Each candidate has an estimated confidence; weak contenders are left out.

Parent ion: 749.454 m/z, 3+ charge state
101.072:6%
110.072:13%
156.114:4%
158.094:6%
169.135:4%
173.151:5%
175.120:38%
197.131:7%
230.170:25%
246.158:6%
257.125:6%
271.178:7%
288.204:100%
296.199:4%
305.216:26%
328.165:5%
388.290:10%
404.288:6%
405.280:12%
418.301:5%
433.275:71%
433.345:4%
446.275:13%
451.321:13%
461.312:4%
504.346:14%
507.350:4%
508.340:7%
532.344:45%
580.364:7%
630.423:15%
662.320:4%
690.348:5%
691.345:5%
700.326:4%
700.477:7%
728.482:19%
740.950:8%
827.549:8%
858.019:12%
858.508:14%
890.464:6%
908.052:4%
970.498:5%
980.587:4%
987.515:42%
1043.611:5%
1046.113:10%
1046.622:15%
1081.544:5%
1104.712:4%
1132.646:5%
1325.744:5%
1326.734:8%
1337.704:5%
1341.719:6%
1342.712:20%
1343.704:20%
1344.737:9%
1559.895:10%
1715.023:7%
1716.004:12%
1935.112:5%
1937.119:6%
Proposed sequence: [+304.2071]-QVPVVK[+304.2071]PSLGTEDLR
Chance of being right: 99%
Modified residues: a TMTpro tag on the N-terminus and a TMTpro tag on K6 | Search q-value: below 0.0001 | Protein match: Dystonin (Dst, Q91ZU6) | Precursor neutral mass: 2245.340 Da
Identified fragments:
101.072	Q immonium
158.094	y1-NH3
169.135	int(VP-CO)
175.120	y1
197.131	int(VP)
271.178	y2-NH3
288.204	y2
296.199	int(VPV)
305.216	cleaved tag
405.280	a1
433.275	b1
504.346	a2
532.344	b2
630.423	b6++
690.348	y6
890.464	y8
970.498	y9-NH3
987.515	y9
1715.023	y13

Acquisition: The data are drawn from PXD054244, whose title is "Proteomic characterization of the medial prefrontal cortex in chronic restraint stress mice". This sample is of Mus musculus origin. Conditions of this sample: material: medial prefrontal cortex. enzyme=trypsin. Note that the instrument was Orbitrap Fusion Lumos.